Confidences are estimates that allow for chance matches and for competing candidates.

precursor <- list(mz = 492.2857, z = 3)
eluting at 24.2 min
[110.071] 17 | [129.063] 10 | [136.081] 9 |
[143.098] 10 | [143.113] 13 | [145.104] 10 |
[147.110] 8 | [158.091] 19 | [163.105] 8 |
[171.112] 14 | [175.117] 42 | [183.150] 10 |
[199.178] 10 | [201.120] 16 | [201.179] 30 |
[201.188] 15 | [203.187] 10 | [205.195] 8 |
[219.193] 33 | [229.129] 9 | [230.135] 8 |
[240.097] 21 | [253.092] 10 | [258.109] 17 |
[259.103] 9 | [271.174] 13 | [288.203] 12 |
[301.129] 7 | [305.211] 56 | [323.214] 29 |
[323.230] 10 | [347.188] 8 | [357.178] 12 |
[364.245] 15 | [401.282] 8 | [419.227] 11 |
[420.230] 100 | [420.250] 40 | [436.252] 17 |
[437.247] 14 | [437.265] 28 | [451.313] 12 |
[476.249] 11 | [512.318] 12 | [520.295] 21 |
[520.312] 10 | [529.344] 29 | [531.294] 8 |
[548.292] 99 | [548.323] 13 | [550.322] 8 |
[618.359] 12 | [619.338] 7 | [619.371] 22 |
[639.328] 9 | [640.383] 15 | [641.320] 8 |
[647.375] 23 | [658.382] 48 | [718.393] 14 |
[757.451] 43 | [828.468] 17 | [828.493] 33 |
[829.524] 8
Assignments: 158.091 y1-17; 171.112 internal VA; 175.117 y1; 240.097 internal EQ-18; 258.109 internal EQ; 271.174 y2-17; 288.203 y2; 305.211 whole tag; 357.178 internal VEQ; 401.282 y3; 420.230 b1; 512.318 y4-17; 520.295 a2; 529.344 y4; 548.292 b2; 619.371 a3; 640.383 y5-18; 647.375 b3; 658.382 y5; 718.393 b4; 757.451 y6; 828.493 y7
Likeliest peptide: (itraq8)-DQVAVEQILR
ID confidence: confident
PTMs: an iTRAQ 8-plex tag on the N-terminus
Theoretical neutral mass: 1473.8458 Da
Error: -7.1 ppm
Cleavages seen: 9 of 9
Precursor neutral mass: 1473.835 Da
Order not shown by the fragments: none

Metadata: The sample is from Arachis hypogaea. Sample details: run type: fraction series; material: shell; extract: high-pH reversed-phase peptide fraction; itraq channels: mixed treatment conditions. Protease used: trypsin. The experiment used TripleTOF 5600 as its mass spectrometer.